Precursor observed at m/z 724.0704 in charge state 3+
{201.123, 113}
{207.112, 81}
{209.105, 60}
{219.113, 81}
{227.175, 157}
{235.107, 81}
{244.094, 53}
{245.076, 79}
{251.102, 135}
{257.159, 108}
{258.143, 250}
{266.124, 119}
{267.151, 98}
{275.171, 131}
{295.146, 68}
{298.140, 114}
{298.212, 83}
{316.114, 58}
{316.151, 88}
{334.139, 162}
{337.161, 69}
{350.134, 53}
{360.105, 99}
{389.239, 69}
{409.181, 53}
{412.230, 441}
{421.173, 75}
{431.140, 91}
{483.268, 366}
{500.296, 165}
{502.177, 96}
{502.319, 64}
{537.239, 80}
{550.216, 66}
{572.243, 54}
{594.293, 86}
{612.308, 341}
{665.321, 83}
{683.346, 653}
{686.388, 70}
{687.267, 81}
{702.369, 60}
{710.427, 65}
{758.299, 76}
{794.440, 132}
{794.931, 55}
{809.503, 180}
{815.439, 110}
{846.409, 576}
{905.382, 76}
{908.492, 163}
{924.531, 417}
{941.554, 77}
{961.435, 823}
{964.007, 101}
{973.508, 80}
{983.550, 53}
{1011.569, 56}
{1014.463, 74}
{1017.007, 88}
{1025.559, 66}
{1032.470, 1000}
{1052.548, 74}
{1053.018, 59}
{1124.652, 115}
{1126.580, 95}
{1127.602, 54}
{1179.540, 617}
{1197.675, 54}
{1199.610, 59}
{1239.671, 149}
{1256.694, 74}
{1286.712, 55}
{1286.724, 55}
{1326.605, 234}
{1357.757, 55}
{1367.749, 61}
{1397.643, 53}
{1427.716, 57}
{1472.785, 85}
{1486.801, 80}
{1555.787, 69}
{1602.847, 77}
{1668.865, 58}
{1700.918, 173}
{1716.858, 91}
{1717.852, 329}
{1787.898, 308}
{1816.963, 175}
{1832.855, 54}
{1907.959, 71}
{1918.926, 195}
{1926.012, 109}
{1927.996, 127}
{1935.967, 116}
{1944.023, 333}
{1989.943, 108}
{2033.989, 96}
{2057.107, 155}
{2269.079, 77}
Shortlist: {"ILQDLTDLSREEAAILLEK": "90%"}
PTMs: none; Formula: C95H164N24O33; Calculated mass: 2169.1893 Da; Share of listed intensity explained: 14%; Neutral mass: 2169.189 Da; Order not shown by the fragments: L8-A14, L17-K19
Peaks accounted for: 1944.023 y17; 258.143 y2-H2O; 1700.918 y15; 908.492 y16²⁺; 227.175 b2; 2057.107 y18; 794.440 y14²⁺; 1926.012 y17-H2O; 964.007 y17-NH3²⁺; 1486.801 y13; 686.388 y12²⁺; 1555.787 b14; 389.239 y3; 502.319 y4; 1668.865 b15

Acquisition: Organisms in this study: Synechococcus sp. and Picosynechococcus sp. PCC 7002. APEX2 proximity labelling was used to map the thylakoid lumen proteome of the cyanobacterium Synechococcus sp. PCC 7002. Biotinylated proteins from cells expressing lumen-targeted PsbU-APEX2 were compared with those from cells expressing cytoplasmic GFP-APEX2 (two independent samples each) by label-free proteomics. The digestion used trypsin. The instrument used was Q Exactive HF-X. Fragments with a clear isotope pattern were recalculated as singly charged ions.